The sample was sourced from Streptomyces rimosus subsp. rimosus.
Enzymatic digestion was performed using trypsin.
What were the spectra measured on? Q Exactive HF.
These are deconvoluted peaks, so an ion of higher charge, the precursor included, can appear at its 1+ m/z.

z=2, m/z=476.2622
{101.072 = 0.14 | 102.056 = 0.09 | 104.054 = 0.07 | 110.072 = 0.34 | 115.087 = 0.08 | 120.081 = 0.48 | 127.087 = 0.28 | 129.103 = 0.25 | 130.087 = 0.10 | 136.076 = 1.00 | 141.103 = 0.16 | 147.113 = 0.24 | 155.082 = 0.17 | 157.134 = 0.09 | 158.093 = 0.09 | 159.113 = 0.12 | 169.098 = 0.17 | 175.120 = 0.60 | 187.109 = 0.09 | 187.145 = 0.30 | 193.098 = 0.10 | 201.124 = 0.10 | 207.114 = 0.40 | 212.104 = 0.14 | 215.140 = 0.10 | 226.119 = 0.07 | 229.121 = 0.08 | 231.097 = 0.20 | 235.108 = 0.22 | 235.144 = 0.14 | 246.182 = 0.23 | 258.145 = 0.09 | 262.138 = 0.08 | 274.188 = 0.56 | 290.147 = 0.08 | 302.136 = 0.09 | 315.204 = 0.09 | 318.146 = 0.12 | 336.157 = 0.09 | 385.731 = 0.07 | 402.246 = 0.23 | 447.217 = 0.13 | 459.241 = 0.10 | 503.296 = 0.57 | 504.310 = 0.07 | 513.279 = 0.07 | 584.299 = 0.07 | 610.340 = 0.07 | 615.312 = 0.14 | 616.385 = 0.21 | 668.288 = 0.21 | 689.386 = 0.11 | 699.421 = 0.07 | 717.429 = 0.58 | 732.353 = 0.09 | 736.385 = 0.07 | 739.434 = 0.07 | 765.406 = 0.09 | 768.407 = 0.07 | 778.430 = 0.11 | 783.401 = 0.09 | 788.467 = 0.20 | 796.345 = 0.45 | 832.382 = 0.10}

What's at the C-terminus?
R (arginine).

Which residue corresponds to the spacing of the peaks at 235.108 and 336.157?
The interval measures 101.049 and matches threonine (T), residue mass 101.048.

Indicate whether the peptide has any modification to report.
None.

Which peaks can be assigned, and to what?
175.120: y1 +R | 402.246: y4 +GVA | 503.296: y5 +T | 616.385: y6 +I | 717.429: y7 +T | 788.467: y8 +A | 235.108: b2 +YA | 336.157: b3 +T | 158.093: y1-NH3 | 699.421: y7-H2O | 385.731: y8-H2O^2 | 318.146: b3-H2O | 207.114: a2 | 258.145: internal-TGV | 136.076: immonium Y

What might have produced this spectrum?
1. YATITGVAR (90%)

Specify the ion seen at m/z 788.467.
The peak at m/z 788.467 comes from y8, that is, the last 8 residues (ATITGVAR), charge 1+.

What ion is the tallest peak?
m/z 136.076, ion immonium Y, the immonium ion of tyrosine.

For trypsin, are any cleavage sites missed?
None.